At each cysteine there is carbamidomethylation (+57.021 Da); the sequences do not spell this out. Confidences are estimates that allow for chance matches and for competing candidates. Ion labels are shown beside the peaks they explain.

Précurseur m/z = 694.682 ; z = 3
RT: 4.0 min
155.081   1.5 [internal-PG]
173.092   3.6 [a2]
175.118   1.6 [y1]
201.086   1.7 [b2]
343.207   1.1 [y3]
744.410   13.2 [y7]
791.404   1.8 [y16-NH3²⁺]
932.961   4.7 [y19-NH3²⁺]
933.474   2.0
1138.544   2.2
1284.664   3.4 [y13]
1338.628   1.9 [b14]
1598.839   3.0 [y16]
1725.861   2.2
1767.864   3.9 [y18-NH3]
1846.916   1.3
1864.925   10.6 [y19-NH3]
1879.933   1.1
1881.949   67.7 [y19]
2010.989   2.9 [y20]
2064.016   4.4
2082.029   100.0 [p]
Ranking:
#1 AEPGEGTRPATVGDSSARPAR - 90%
PTMs: none
Elemental formula: C84H140N30O32
Matched intensity: 94%
Backbone bonds with an ion: 7 of 20
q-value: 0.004
Observed mass: 2081.024 Da

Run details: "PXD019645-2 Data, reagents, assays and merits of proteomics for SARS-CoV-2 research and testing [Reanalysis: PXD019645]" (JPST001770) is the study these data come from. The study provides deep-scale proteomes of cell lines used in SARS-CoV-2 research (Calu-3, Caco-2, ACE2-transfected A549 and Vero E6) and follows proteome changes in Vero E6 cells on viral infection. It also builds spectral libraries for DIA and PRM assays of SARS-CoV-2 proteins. Proteolysis: trypsin. Instrument of acquisition: Orbitrap Fusion Lumos.